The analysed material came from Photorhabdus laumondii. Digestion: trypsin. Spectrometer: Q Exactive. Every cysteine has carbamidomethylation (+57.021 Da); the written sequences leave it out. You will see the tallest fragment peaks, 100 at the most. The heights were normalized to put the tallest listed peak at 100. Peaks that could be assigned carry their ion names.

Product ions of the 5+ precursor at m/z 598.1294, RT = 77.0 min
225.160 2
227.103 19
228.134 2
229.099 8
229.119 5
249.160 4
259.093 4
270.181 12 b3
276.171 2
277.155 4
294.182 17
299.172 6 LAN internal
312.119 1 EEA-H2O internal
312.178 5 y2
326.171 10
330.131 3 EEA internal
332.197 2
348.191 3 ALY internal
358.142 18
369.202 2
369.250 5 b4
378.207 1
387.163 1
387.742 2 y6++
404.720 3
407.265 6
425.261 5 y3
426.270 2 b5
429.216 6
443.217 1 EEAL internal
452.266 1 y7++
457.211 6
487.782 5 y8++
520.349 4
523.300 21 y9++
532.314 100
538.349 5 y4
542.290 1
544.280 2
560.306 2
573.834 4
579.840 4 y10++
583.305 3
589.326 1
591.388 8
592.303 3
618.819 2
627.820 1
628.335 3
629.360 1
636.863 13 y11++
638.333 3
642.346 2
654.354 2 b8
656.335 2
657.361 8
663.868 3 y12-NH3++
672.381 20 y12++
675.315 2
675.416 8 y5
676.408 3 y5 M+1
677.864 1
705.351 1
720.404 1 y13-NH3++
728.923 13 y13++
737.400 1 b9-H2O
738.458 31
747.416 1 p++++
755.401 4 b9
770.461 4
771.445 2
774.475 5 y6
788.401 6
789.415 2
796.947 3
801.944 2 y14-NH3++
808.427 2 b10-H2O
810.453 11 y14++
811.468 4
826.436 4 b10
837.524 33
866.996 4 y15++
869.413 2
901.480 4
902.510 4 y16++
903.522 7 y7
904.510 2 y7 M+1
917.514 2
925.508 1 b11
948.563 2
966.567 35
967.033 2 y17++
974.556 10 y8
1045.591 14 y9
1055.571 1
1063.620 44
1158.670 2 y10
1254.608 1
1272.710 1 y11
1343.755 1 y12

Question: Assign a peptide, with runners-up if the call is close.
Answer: VAVVGGGNTAVEEALYLANIAAEVHLIHR
Posterior probability: 99%
Not ruled out: none close
Likely also present: MPEVFALIFK, 2+, precursor 597.84. Ions: b2 = 229.099, y2 = 294.182, b3 = 358.142, y3 = 407.265, b4 = 457.211, y4 = 520.349, y5 = 591.388, b6 = 675.315, y6 = 738.458, b7 = 788.401, y7 = 837.524, b8 = 901.480, y8 = 966.567, y9 = 1063.620